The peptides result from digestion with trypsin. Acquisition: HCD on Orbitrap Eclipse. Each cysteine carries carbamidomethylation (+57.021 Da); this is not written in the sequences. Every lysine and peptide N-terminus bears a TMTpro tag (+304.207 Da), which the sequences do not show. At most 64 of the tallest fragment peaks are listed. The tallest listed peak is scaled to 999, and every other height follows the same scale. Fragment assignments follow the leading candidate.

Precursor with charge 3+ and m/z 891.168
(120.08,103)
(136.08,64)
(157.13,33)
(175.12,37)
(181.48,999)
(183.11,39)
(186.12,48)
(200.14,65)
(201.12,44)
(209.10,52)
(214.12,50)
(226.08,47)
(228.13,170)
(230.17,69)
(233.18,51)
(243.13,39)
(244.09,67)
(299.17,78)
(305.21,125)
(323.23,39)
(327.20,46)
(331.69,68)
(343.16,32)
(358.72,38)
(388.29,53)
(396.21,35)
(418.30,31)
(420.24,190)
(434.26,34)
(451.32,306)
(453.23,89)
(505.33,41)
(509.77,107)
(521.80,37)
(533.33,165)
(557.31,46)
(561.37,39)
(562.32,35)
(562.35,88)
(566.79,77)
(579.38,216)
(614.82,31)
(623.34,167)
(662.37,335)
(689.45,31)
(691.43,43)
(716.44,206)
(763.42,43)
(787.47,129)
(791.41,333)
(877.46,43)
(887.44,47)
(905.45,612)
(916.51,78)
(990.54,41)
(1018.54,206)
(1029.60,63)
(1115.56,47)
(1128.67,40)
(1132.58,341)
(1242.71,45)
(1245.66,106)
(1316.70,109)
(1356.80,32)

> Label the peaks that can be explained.
- 451.32: y1
- 579.38: y2
- 716.44: y3
- 358.72: y3 2+
- 787.47: y4
- 916.51: y5
- 1029.60: y6
- 1128.67: y7
- 1242.71: y8
- 420.24: b1
- 533.33: b2
- 662.37: b3
- 791.41: b4
- 905.45: b5
- 1018.54: b6
- 1132.58: b7
- 1245.66: b8
- 1316.70: b9
- 561.37: y2-H2O
- 562.35: y2-NH3
- 887.44: b5-H2O
- 1115.56: b7-NH3
- 505.33: a2
- 763.42: a4
- 877.46: a5
- 990.54: a6
- 186.12: internal NV-CO
- 200.14: internal NL-CO
- 209.10: internal AH
- 214.12: internal NV
- 226.08: internal EN-H2O
- 228.13: internal NL
- 243.13: internal LE
- 244.09: internal EN
- 299.17: internal NIA
- 327.20: internal INV
- 305.21: whole tag

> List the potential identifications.
DLEENLNIAINVIEAHQK
Certainty: secure

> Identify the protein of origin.
Ataxin-10 (Atxn10, P28658, Mus musculus), residues 192 to 209.

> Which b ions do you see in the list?
b1, b2, b3, b4, b5, b6, b7, b8 and b9.

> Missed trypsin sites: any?
Zero missed sites.